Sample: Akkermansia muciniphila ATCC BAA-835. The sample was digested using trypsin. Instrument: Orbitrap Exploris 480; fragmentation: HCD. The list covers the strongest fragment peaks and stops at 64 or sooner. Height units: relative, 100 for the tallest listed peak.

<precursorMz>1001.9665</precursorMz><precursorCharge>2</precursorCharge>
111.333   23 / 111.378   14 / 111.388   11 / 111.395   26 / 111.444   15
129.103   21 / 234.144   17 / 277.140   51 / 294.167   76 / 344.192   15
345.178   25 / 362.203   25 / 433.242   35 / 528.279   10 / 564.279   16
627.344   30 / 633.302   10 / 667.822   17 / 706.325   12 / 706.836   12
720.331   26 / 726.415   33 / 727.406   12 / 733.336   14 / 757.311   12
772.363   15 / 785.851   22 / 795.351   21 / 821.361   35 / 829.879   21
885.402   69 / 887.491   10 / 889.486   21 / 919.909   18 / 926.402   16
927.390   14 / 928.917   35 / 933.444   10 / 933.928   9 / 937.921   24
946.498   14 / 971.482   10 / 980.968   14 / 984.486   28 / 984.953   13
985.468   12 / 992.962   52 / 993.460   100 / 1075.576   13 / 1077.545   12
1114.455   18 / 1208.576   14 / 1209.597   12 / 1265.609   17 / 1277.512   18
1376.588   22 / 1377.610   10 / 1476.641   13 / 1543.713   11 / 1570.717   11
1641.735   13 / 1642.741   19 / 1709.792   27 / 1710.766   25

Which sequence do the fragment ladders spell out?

The precursor ion (m/z 1001.9665, charge 2+) has a neutral mass of 2001.918 Da.

The y ions, taken from the C-terminus, build up from water plus a proton (19.018):
y2 234.144: +215.126 = possibly K + S
y3 362.203: +128.059 = Q
y4 433.242: +71.039 = A
y5 564.279: +131.037 = M
y7 795.351: +231.072 = possibly C + Q
y8 926.402: +131.051 = M
y10 1114.455: +188.053 = possibly G + M
y11 1277.512: +163.057 = Y
y12 1376.588: +99.076 = V
The gap from the last y ion to the whole peptide (MH+) is 626.34, which corresponds to a gap of unknown composition

b ions, from the N-terminus, starting at a proton (1.007):
b2 294.167: +293.160 = possibly H + R
b4 528.279: +234.112 = possibly A + Y, or F + S, or H + P
b5 627.344: +99.065 = V
b6 726.415: +99.071 = V
b7 889.486: +163.071 = Y
b8 946.498: +57.012 = G
b9 1077.545: +131.047 = M
b10 1208.576: +131.031 = M
b11 1265.609: +57.033 = G
b? 1641.735: +376.126 = a gap of unknown composition
MH+ - H2O - last b ion: 343.18 = a gap of unknown composition

From b 1265.609, y 564.279 and the neutral mass: 174.05 = possibly A + C, or S + S

Result: [gap 293.160][gap 234.112]VVYGMMG[gap 174.05]MAQ[gap 215.126], incomplete where a mass is shown.

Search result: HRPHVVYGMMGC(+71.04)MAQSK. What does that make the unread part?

HR weighs 293.160, for the gap of 293.160.
PH weighs 234.112, for the gap of 234.112.
C(+71.04) weighs 174.046, for the gap of 174.05.
SK weighs 215.127, for the gap of 215.126.
The peptide's calculated mass is 2001.916 Da.

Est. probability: 90%
What each peak is:
y2 +SK 234.144
y3 +Q 362.203
y4 +A 433.242
y5 +M 564.279
y7 +GC(+71.04) 795.351
y8 +M 926.402
y10 +GM 1114.455
y11 +Y 1277.512
y12 +V 1376.588
y15 +PHV 1709.792
y16++ +R 933.444
b2 +HR 294.167
b4 +PH 528.279
b5 +V 627.344
b6 +V 726.415
b7 +Y 889.486
b8 +G 946.498
b9 +M 1077.545
b10 +M 1208.576
b11 +G 1265.609
b11++ 633.302
b12++ +C(+71.04) 720.331
b13 +M 1570.717
b13++ 785.851
b14 +A 1641.735
b14++ 821.361
b15++ +Q 885.402
b16++ +S 928.917
y1-H2O 129.103
y3-H2O 344.192
y3-NH3 345.178
b2-NH3 277.140
b16-H2O++ 919.909
precursor-H2O++ 992.962
precursor-NH3++ 993.460
b14 M+1 1642.741